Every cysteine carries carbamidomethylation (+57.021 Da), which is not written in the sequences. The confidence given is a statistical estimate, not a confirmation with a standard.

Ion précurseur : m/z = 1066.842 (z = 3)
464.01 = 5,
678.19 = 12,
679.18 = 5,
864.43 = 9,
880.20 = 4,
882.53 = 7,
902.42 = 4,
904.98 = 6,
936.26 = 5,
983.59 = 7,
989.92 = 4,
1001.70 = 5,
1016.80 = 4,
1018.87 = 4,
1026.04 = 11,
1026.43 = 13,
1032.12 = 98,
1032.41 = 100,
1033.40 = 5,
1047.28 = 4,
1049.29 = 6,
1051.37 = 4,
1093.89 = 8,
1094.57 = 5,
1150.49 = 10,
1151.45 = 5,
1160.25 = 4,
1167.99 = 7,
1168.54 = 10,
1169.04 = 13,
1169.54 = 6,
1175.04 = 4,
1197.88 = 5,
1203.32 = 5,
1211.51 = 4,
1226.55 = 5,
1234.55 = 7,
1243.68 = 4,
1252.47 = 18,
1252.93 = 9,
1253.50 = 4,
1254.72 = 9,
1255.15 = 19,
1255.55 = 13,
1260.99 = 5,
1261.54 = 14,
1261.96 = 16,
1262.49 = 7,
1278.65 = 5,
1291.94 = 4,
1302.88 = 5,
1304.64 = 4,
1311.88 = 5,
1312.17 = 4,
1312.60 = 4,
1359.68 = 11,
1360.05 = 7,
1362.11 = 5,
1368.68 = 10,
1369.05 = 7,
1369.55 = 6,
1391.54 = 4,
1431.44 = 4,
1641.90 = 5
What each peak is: 464.01 -> y4 | 678.19 -> y6 | 864.43 -> y8 | 1150.49 -> y11 | 1278.65 -> y12 | 1391.54 -> y13 | 1168.54 -> b21++ | 1211.51 -> b22++ | 1260.99 -> b23++ | 1252.47 -> b23-H2O++ or b23-NH3++ | 679.18 -> y6 isotope | 1151.45 -> y11 isotope
Suggested sequence: DAVFVDEIEKDESTQTLQSQASVTISDDK [0.90]
Calculated mass: 3197.5099 Da; Matched intensity: 15%; Bond coverage: 7 of 28; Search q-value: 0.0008; Precursor neutral mass: 3197.504 Da

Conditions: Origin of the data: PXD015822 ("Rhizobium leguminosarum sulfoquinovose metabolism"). Sampled organism(s): Rhizobium cf. leguminosarum. Experimental condition: material: whole cell lysate; treatment: sulfoquinovose. Digestion protease: trypsin. Instrument: LTQ Orbitrap Elite (fragmentation by CID). Fragment masses are of low resolution, good to about 0.5 m/z.